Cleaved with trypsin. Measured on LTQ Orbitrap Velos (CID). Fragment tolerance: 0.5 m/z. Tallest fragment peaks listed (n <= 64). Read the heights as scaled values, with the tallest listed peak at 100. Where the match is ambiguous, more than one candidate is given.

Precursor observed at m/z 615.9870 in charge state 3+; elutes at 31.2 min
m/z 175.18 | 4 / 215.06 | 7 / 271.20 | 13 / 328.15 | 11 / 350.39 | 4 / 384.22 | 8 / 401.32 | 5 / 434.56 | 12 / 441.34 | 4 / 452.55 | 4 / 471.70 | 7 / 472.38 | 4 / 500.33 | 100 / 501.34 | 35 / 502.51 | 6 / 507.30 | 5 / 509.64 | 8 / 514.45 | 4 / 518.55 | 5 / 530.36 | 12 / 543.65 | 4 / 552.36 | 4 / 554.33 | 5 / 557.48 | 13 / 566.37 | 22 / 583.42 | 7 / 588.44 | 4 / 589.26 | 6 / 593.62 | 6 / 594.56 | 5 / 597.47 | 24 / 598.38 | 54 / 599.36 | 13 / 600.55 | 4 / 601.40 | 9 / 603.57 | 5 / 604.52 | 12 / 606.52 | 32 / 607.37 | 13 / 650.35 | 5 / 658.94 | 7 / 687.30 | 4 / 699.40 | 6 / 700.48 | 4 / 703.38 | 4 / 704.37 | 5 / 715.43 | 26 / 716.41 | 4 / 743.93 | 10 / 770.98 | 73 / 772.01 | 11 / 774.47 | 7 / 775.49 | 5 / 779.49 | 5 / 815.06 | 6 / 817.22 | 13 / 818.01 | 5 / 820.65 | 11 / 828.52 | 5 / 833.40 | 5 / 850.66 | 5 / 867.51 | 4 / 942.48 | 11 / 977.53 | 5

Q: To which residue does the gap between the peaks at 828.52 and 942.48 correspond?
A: gap=113.96; residue=asparagine (N); residue mass=114.04

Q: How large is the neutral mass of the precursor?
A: Multiplying (m/z − 1.00728) by 3 gives a neutral mass of 1844.939 Da.

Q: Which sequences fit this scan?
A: KM[Oxidation]GAQTAEANINAGIAAAK
Reliability: near certain
Close rivals: none

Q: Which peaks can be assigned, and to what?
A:
530.36	y6
601.40	y7
715.43	y8
828.52	y9
942.48	y10
507.30	y11^2+
704.37	b7
833.40	b8
566.37	b11^2+
658.94	b13^2+
743.93	b15^2+
779.49	b16^2+
815.06	b17^2+
271.20	y3-H2O
583.42	y7-H2O
598.38	y13-H2O^2+
557.48	b11-H2O^2+
716.41	y8 iso1

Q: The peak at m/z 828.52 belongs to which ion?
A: The m/z 828.52 peak is y9, meaning the last 9 residues (INAGIAAAK), charge 1+.

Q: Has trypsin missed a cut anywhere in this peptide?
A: Yes: after K1 (1 in all).

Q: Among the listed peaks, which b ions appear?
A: b7, b8, b11, b13, b15, b16 and b17.

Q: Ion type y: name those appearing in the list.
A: y6, y7, y8, y9, y10 and y11.